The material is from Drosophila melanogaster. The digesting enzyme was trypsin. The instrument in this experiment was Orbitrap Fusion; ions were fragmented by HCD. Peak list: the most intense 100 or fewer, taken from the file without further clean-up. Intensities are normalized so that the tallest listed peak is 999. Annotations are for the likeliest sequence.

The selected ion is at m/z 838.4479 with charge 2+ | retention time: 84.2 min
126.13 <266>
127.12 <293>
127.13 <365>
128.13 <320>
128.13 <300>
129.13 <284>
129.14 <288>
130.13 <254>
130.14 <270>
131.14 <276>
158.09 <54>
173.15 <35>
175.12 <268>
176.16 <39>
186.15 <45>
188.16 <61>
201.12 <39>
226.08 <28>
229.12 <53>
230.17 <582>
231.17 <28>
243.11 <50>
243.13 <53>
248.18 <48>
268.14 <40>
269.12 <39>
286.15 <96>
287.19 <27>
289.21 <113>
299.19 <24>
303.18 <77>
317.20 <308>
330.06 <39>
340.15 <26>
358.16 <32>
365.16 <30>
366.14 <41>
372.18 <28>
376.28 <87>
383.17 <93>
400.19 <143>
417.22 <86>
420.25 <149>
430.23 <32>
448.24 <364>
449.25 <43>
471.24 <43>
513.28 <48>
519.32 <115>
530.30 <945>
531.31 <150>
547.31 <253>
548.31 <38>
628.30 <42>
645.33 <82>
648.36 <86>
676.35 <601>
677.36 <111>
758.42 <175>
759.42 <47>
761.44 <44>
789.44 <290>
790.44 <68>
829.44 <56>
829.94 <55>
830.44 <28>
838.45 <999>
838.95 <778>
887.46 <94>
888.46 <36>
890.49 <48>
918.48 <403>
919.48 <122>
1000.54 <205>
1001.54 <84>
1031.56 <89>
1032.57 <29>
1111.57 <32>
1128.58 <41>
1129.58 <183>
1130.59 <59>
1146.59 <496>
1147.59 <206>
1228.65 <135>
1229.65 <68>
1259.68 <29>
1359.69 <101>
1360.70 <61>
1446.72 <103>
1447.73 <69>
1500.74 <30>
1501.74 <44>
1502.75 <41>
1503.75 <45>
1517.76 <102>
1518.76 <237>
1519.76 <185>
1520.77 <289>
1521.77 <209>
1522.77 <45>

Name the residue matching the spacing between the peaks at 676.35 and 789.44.
The residue mass of leucine or isoleucine (L/I) is 113.08, which matches the gap of 113.09.

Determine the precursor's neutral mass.
1674.881 Da, found by subtracting 1.00728 from the m/z and multiplying the difference by 2.

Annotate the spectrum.
175.12 -> y(1), 303.18 -> y(2), 417.22 -> y(3), 530.30 -> y(4), 645.33 -> y(5), 758.42 -> y(6), 887.46 -> y(7), 1000.54 -> y(8), 1129.58 -> y(9), 1228.65 -> y(10), 1359.69 -> y(11), 317.20 -> b(1), 448.24 -> b(2), 547.31 -> b(3), 676.35 -> b(4), 789.44 -> b(5), 918.48 -> b(6), 1031.56 -> b(7), 1146.59 -> b(8), 1259.68 -> b(9), 158.09 -> y(1)-NH3, 286.15 -> y(2)-NH3, 400.19 -> y(3)-NH3, 513.28 -> y(4)-NH3, 628.30 -> y(5)-NH3, 1111.57 -> y(9)-H2O, 430.23 -> b(2)-H2O, 1128.58 -> b(8)-H2O, 289.21 -> a(1), 420.25 -> a(2), 519.32 -> a(3), 648.36 -> a(4), 761.44 -> a(5), 890.49 -> a(6), 829.44 -> parent-H2O^2, 838.45 -> parent^2, 201.12 -> internal VE-CO, 229.12 -> internal VE, 243.11 -> internal NQ, 243.13 -> internal EL, 340.15 -> internal ELD-H2O, 358.16 -> internal ELD, 372.18 -> internal ELE, 471.24 -> internal VELE, 230.17 -> whole tag, 126.13 -> reporter, 127.12 -> reporter, 127.13 -> reporter, 128.13 -> reporter, 128.13 -> reporter, 129.13 -> reporter, 129.14 -> reporter, 130.13 -> reporter, 130.14 -> reporter, 131.14 -> reporter, 231.17 -> whole tag M+1, 449.25 -> b(2) M+1, 531.31 -> y(4) M+1, 548.31 -> b(3) M+1, 677.36 -> b(4) M+1, 759.42 -> y(6) M+1, 790.44 -> b(5) M+1, 829.94 -> parent-H2O^2 M+1, 830.44 -> parent-H2O^2 M+2, 838.95 -> parent^2 M+1, 888.46 -> y(7) M+1, 919.48 -> b(6) M+1, 1001.54 -> y(8) M+1, 1032.57 -> b(7) M+1, 1130.59 -> y(9) M+1, 1147.59 -> b(8) M+1, 1229.65 -> y(10) M+1, 1360.70 -> y(11) M+1

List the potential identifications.
* (tmt)-SMVELELDINQR (0.99)